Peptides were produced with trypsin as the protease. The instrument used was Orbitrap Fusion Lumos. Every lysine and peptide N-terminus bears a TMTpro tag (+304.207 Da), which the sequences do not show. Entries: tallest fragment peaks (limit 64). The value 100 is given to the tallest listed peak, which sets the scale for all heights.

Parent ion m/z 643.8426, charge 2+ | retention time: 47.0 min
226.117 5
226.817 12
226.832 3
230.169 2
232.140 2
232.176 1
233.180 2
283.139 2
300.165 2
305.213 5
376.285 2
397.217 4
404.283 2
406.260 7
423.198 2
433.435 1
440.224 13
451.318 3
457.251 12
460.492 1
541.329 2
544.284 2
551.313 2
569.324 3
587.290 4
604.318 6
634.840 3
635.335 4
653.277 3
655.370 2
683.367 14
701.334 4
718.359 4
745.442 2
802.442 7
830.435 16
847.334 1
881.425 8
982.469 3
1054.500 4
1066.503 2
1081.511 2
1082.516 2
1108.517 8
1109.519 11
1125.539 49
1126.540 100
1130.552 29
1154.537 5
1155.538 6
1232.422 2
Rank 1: TYNFPQGR
How sure: firm, 99%
Modified residues: only the fixed ones
Calculated mass: 1285.6740 Da
Precursor error: -2.6 ppm
Share of listed intensity explained: 30%
Bond coverage: 5 of 7
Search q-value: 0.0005
Observed mass: 1285.671 Da
Order not fixed by the main ion series: P5-Q6, G7-R8
Assignments: 232.140 (y2) | 283.139 (int(PQG)) | 305.213 (whole tag) | 406.260 (b1) | 440.224 (y4-NH3) | 457.251 (y4) | 541.329 (a2) | 551.313 (b2-H2O) | 569.324 (b2) | 587.290 (y5-NH3) | 604.318 (y5) | 634.840 (parent-H2O(2+)) | 635.335 (parent-NH3(2+)) | 655.370 (a3) | 683.367 (b3) | 701.334 (y6-NH3) | 718.359 (y6) | 802.442 (a4) | 830.435 (b4) | 881.425 (y7)